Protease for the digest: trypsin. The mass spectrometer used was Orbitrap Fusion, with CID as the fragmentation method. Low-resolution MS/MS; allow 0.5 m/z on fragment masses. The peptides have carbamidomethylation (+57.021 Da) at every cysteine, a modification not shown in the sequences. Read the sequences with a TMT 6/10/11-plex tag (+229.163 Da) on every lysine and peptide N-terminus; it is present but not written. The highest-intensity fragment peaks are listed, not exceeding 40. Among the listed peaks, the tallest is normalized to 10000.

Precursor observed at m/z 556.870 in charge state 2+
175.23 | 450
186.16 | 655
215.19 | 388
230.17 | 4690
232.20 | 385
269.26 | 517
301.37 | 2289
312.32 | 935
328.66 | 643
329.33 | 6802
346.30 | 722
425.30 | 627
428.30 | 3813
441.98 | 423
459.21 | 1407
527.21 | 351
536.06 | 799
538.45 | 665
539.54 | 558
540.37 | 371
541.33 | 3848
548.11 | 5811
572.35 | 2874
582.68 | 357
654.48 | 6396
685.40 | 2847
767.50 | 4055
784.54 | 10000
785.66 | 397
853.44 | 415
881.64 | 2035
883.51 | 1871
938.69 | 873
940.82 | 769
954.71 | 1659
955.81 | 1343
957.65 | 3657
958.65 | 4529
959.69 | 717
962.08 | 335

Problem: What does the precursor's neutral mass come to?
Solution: (m/z − 1.00728) × 2 = 1111.725 Da.

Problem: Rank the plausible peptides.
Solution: VVILLNGR - 99%

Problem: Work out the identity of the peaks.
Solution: 175.23 y1, 215.19 y2-NH3, 230.17 y4++, 232.20 y2, 301.37 a1, 329.33 b1, 346.30 y3, 428.30 b2, 459.21 y4, 541.33 b3, 548.11 p-H2O++, 572.35 y5, 654.48 b4, 685.40 y6, 767.50 b5, 784.54 y7, 785.66 y7 isotope, 881.64 b6, 938.69 b7